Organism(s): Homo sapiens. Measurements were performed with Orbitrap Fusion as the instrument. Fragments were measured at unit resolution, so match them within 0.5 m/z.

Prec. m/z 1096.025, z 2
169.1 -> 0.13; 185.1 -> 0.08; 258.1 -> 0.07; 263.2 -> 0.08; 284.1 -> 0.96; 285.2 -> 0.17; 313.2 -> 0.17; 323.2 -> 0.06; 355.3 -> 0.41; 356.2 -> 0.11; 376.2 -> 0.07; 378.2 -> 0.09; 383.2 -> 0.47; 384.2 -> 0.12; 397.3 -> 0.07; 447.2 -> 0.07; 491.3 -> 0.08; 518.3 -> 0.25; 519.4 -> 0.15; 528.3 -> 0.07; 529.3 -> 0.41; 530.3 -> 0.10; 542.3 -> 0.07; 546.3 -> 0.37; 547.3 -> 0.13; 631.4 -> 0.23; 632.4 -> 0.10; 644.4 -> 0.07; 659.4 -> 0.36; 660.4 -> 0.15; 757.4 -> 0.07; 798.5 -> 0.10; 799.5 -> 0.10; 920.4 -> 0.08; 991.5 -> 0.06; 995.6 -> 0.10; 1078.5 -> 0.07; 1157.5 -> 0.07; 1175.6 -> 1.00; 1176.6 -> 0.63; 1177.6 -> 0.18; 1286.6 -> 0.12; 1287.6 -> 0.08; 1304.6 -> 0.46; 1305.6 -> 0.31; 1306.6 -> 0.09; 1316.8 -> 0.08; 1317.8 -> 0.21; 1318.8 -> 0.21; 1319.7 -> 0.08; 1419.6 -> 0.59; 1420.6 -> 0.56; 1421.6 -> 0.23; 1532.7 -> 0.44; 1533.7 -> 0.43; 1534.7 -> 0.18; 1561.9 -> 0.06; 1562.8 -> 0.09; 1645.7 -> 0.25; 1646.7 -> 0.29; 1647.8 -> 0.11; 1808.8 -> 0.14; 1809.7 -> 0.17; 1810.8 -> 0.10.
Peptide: PADVYLIDEPSAYLDSEQR(+10) (very high, 99%)
Modified residues: a heavy SILAC label on R19
Molecular formula: C90[13C]6H145N19[15N]4O35
Theoretical neutral mass: 2190.0356 Da
Bond coverage: 16 of 18
Species: Homo sapiens
Neutral mass: 2190.035 Da
Order taken from the database: P1-A2, S16-E17
Identified fragments:
- 1175.6: y_10
- 284.1: b_3
- 1176.6: y_10 isotope
- 1419.6: y_12
- 1420.6: y_12 isotope
- 383.2: b_4
- 1304.6: y_11
- 1532.7: y_13
- 1533.7: y_13 isotope
- 529.3: y_4
- 355.3: a_4
- 546.3: b_5
- 659.4: b_6
- 1305.6: y_11 isotope
- 1646.7: y_14 isotope
- 518.3: a_5
- 1645.7: y_14
- 631.4: a_6
- 313.2: y_2
- 1809.7: y_15 isotope
- 660.4: b_6 isotope
- 1808.8: y_15
- 169.1: b_2
- 547.3: b_5 isotope
- 1286.6: y_11-H2O
- 384.2: b_4 isotope
- 530.3: y_4 isotope
- 920.4: y_7
- 185.1: y_1
- 1157.5: y_10-H2O
- 528.3: b_5-H2O
- 757.4: y_6
- 644.4: y_5
- 1078.5: y_9
- 991.5: y_8